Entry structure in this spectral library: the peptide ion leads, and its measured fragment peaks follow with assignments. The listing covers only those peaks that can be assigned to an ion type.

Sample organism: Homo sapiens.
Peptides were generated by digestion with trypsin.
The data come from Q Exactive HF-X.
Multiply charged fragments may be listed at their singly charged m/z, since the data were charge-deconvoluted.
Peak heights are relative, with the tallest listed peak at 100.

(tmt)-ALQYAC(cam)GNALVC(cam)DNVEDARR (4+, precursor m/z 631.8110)
101.071, 6 imm. Q;
102.055, 2 imm. E;
112.087, 5 imm. R-17;
133.043, 23 imm. C(cam);
136.076, 81 imm. Y;
157.134, 4 internal-AL-28;
158.093, 4 y(1)-17;
172.072, 8 internal-GN;
175.120, 30 y(1);
185.129, 4 internal-AL;
186.088, 3 internal-NA;
201.633, 3 y(3)^2+;
218.060, 5 internal-C(cam)G;
230.171, 45 tag ion;
243.110, 12 internal-GNA;
273.213, 6 a(1);
276.066, 3 internal-C(cam)D;
299.172, 3 internal-NAL;
301.208, 21 b(1);
332.103, 11 internal-C(cam)GN;
356.194, 3 internal-GNAL;
385.232, 6 y(3)-17;
386.298, 4 a(2);
390.109, 3 internal-C(cam)DN;
402.258, 14 y(3);
403.141, 7 internal-AC(cam)GN;
414.293, 36 b(2);
500.258, 2 y(4)-17;
514.357, 10 a(3);
517.285, 3 y(4);
542.352, 100 b(3);
629.301, 5 y(5)-17;
677.421, 8 a(4);
705.416, 42 b(4);
748.458, 3 a(5);
776.453, 17 b(5);
842.415, 5 y(7)-17;
859.441, 27 y(7);
957.444, 3 y(8)-17;
974.467, 3 y(8);
1117.475, 10 y(9)-17;
1134.499, 15 y(9);
1178.587, 3 b(9);
1216.542, 5 y(10)-17;
1233.568, 18 y(10);
1346.652, 14 y(11);
1417.690, 8 y(12);
1531.734, 4 y(13);
1571.730, 3 y(14)-17;
1588.754, 12 y(14);
1731.759, 4 y(15)-17;
1748.787, 12 y(15)
Conf.: secure

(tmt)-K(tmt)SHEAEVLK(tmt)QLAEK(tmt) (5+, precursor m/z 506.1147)
101.071, 5 imm. Q;
102.055, 7 imm. E;
110.072, 9 imm. H;
173.093, 3 internal-EA-28;
201.088, 3 internal-EA;
230.171, 48 tag ion;
376.277, 24 y(1);
471.350, 5 internal-LK(tmt);
486.325, 5 internal-K(tmt)Q;
487.308, 4 y(2)-18;
488.295, 6 y(2)-17;
570.416, 4 internal-VLK(tmt);
576.356, 31 y(3);
599.409, 4 internal-LK(tmt)Q;
674.461, 3 b(2);
689.440, 6 y(4);
783.526, 22 a(3);
800.474, 2 y(5)-17;
811.521, 36 b(3);
912.569, 13 a(4);
940.564, 52 b(4);
983.605, 4 a(5);
1011.599, 45 b(5);
1112.649, 23 a(6);
1122.632, 3 b(6)-18;
1140.644, 100 b(6);
1174.759, 14 y(6);
1211.717, 9 a(7);
1221.699, 3 b(7)-18;
1239.713, 31 b(7);
1270.814, 3 y(7)-17;
1287.844, 5 y(7);
1352.800, 7 b(8);
1386.909, 2 y(8);
1682.060, 10 a(9);
1692.045, 5 b(9)-18;
1710.056, 71 b(9);
1810.121, 19 a(10);
1838.117, 33 b(10)
Conf.: secure

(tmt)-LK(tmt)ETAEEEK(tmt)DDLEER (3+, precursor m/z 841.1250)
102.055, 5 imm. E;
112.087, 3 imm. R-17;
158.093, 2 y(1)-17;
175.120, 32 y(1);
230.171, 66 tag ion;
287.136, 2 y(2)-17;
304.163, 26 y(2);
315.261, 3 a(1);
343.252, 6 b(1);
546.290, 20 y(4);
661.317, 13 y(5);
700.514, 3 b(2);
801.562, 2 a(3);
829.556, 5 b(3);
930.605, 3 b(4);
1130.685, 3 b(6);
1133.604, 5 y(7);
1244.633, 4 y(8)-18;
1259.733, 3 b(7);
1262.647, 4 y(8);
1391.690, 3 y(9);
1692.818, 3 y(12);
1861.059, 10 b(10);
1976.087, 22 b(11);
2089.166, 3 b(12);
2179.119, 2 y(14);
2218.217, 8 b(13);
2319.257, 2 a(14);
2347.249, 2 b(14);
2521.369, 100 precursor
Conf.: secure